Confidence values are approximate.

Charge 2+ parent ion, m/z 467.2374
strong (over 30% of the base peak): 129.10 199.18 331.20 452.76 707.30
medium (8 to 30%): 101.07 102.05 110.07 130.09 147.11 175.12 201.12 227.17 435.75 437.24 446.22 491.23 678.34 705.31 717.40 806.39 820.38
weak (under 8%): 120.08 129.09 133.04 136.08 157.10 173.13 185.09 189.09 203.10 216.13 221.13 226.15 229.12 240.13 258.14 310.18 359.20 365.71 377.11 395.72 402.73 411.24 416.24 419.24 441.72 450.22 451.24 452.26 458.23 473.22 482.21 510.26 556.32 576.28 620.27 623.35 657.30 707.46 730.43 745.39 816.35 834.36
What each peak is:
102.05 E immonium
129.10 y1-H2O
130.09 y1-NH3
133.04 C(cam) immonium
147.11 y1
157.10 internal PS-CO
173.13 internal IS-CO
185.09 internal PS
199.18 a2
201.12 internal IS
216.13 y2-H2O
227.17 b2
331.20 y3
458.23 precursor-H2O++
473.22 y4-H2O
491.23 y4
620.27 y5
707.30 y6
820.38 y7
Suggested sequence: IISEC(+57.02)PSK
Probability: 0.99
Mods: carbamidomethylation on C5; Molecular formula: C39H68N10O14S; Theoretical neutral mass: 932.4637 Da; Explained intensity: 55%; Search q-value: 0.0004; Precursor neutral mass: 932.460 Da

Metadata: Species of origin: Cricetulus griseus. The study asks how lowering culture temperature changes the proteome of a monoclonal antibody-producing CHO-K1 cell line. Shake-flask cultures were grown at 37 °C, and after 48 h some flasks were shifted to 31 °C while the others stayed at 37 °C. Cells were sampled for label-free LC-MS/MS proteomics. Sample details: strain: CHO-K1 (monoclonal antibody producing); material: cells; medium: SFM-II; treatment: temperature shift to 31 °C. Proteolysis was carried out with trypsin. Spectra were acquired by HCD fragmentation; the instrument was Orbitrap Eclipse.